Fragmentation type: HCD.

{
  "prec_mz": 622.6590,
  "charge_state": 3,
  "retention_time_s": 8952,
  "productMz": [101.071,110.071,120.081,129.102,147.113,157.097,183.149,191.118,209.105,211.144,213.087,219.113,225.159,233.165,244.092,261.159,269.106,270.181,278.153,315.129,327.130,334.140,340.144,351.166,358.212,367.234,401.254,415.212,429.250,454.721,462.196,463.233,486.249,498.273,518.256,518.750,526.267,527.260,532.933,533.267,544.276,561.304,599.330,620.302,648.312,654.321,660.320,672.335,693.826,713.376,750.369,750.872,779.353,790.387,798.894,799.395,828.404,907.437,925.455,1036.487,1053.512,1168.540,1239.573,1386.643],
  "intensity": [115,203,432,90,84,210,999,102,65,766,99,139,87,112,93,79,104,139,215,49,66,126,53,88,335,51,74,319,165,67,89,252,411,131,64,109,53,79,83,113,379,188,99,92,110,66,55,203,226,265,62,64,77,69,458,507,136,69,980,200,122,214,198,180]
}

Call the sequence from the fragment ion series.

Precursor (3+) at m/z 622.6590: neutral mass 1864.955 Da.

The y ladder begins at 19.018 (water plus a proton) and is read from the C-terminus:
y1 147.113: +128.095 = K
y2 278.153: +131.040 = M
y3 415.212: +137.059 = H
y4 486.249: +71.037 = A
y5 599.330: +113.081 = L/I
y6 713.376: +114.046 = N
y7 828.404: +115.028 = D
y8 925.455: +97.051 = P
y9 1053.512: +128.057 = Q
y10 1168.540: +115.028 = D
y11 1239.573: +71.033 = A
y12 1386.643: +147.070 = F
Gap from the last y ion to MH+: 479.32 = residues not identified by this step

b series | from N-terminus | start H+ (1.007):
b? 157.097: +156.090 = a gap that could be R, or G + V
b? 270.181: +113.084 = L/I
b? 367.234: +97.053 = P

Joining the ladders at b 367.234 and y 1386.643: 113.09 = L/I

Partial sequence: (156.090 Da)LPLFADQPDNLAHMK. Read L as L or I.

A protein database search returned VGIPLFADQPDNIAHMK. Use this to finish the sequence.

VG weighs 156.090, for the gap of 156.090.
The peptide's calculated mass is 1864.951 Da.

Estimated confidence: 99%
Fragment assignments:
m/z 147.113: y1
m/z 278.153: y2
m/z 415.212: y3
m/z 486.249: y4
m/z 599.330: y5
m/z 713.376: y6
m/z 828.404: y7
m/z 925.455: y8
m/z 463.233: y8^2
m/z 1053.512: y9
m/z 527.260: y9^2
m/z 1168.540: y10
m/z 1239.573: y11
m/z 1386.643: y12
m/z 693.826: y12^2
m/z 750.369: y13^2
m/z 798.894: y14^2
m/z 532.933: y14^3
m/z 157.097: b2
m/z 270.181: b3
m/z 367.234: b4
m/z 907.437: y8-H2O
m/z 454.721: y8-NH3^2
m/z 1036.487: y9-NH3
m/z 518.256: y9-H2O^2
m/z 518.750: y9-NH3^2
m/z 790.387: y14-NH3^2
m/z 129.102: a2
m/z 183.149: internal-IP-CO
m/z 191.118: internal-FA-CO
m/z 211.144: internal-IP
m/z 213.087: internal-PD
m/z 219.113: internal-FA
m/z 233.165: internal-LF-CO
m/z 244.092: internal-DQ
m/z 261.159: internal-LF
m/z 269.106: internal-HM
m/z 315.129: internal-ADQ
m/z 327.130: internal-PDN
m/z 334.140: internal-FAD
m/z 340.144: internal-AHM
m/z 358.212: internal-PLF
m/z 429.250: internal-PLFA
m/z 462.196: internal-FADQ
m/z 544.276: internal-PLFAD
m/z 648.312: internal-PDNIAH
m/z 672.335: internal-PLFADQ
m/z 101.071: immonium Q
m/z 110.071: immonium H
m/z 120.081: immonium F
m/z 533.267: y14^3 M+1
m/z 750.872: y13^2 M+1
m/z 799.395: y14^2 M+1